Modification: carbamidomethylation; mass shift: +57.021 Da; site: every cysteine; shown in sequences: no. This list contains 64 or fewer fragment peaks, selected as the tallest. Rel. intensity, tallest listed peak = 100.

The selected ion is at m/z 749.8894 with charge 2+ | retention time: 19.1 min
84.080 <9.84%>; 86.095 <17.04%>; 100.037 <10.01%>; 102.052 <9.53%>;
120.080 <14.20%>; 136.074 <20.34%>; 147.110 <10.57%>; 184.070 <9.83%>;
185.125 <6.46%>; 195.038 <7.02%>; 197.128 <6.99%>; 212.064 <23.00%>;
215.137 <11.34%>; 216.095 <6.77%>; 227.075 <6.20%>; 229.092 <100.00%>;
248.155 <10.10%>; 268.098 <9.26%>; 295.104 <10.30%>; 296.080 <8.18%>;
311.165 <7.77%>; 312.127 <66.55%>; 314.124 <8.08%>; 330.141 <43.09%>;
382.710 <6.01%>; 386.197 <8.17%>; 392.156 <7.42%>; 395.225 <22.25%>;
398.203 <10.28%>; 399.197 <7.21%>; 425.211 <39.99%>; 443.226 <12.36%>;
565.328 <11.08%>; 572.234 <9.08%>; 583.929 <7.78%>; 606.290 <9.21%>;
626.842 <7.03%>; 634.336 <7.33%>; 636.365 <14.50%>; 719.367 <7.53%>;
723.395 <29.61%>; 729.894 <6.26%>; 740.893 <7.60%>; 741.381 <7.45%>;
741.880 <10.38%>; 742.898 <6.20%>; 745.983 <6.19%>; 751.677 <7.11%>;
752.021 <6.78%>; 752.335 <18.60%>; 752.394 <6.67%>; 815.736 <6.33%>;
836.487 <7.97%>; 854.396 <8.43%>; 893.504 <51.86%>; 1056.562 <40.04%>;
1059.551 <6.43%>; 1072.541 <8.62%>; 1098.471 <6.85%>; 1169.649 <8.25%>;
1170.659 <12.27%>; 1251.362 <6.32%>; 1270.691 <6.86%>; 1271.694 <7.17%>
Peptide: NNTLYGLSAGIFTK
ID confidence: confident
Theoretical neutral mass: 1497.7827 Da | Precursor mass error: -12.3 ppm | Backbone bonds with an ion: 11 of 13 | Stretches of unproven order: G10-I11
Peaks accounted for:
mz,ion
229.092,b_2
312.127,b_3-18
893.504,y_9
330.141,b_3
1056.562,y_10
425.211,b_4-18
723.395,y_7
212.064,b_2-17
395.225,y_3
136.074,immonium Y
86.095,immonium L/I
636.365,y_6
120.080,immonium F
443.226,b_4
215.137,internal TL
565.328,y_5
147.110,y_1
741.880,precursor-17^2+ 13C
248.155,y_2
84.080,immonium K-17
606.290,b_5
1169.649,y_11
836.487,y_8
740.893,precursor-18^2+
741.381,precursor-17^2+
1271.694,y_12 13C
626.842,y_12-18^2+
197.128,internal TL-18
1270.691,y_12
216.095,internal NT

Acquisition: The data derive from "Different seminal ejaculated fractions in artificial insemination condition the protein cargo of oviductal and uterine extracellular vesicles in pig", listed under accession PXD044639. The sample was sourced from Sus scrofa domesticus. Sample conditions: strain: Large White x Landrace crossbred sows; time: day 6 after onset of estrus or insemination; method: Agilent 6550 Q-TOF, reversed-phase C18, positive ESI, auto MS/MS. Peptides were produced with trypsin as the protease. Fragmentation was done with CID.